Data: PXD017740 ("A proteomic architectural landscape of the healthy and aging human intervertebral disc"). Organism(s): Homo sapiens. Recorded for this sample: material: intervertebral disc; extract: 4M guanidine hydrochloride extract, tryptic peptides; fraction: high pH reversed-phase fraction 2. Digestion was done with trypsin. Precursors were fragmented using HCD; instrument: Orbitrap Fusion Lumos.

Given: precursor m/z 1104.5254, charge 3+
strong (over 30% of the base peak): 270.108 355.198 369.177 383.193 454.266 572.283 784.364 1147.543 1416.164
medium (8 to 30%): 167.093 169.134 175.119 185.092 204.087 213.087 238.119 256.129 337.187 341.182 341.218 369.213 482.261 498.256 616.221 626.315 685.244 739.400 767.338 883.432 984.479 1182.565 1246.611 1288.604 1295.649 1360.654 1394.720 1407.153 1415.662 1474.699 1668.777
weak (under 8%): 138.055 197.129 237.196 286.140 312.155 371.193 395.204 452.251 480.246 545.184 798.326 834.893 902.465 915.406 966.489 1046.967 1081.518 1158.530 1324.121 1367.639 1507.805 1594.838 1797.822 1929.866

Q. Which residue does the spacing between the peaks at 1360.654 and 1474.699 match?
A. Difference 114.045, in line with asparagine (N) (residue mass 114.043).

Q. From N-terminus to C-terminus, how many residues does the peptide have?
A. It contains 28 residues.

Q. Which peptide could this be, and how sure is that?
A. VPDGLPSALEQLYMEH[+57.0215]NNVYTVPDSYFR [90%]

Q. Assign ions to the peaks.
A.
175.119 y1
572.283 y4
784.364 y6
883.432 y7
984.479 y8
1147.543 y9
1246.611 y10
1360.654 y11
1474.699 y12
1668.777 y13
834.893 y13++
1797.822 y14
1415.662 y23++
197.129 b2
312.155 b3
369.177 b4
482.261 b5
767.338 y6-NH3
1158.530 y18-NH3++
1407.153 y23-NH3++
169.134 a2
341.182 a4
454.266 a5
185.092 int. PS
213.087 int. PD
238.119 int. PSA-H2O
256.129 int. PSA
270.108 int. PDG
286.140 int. DGL
355.198 int. GLPS
369.213 int. LPSA
371.193 int. LEQ
383.193 int. PDGL
480.246 int. PDGLP
498.256 int. PSALE
626.315 int. PSALEQ
1416.164 y23++ M+1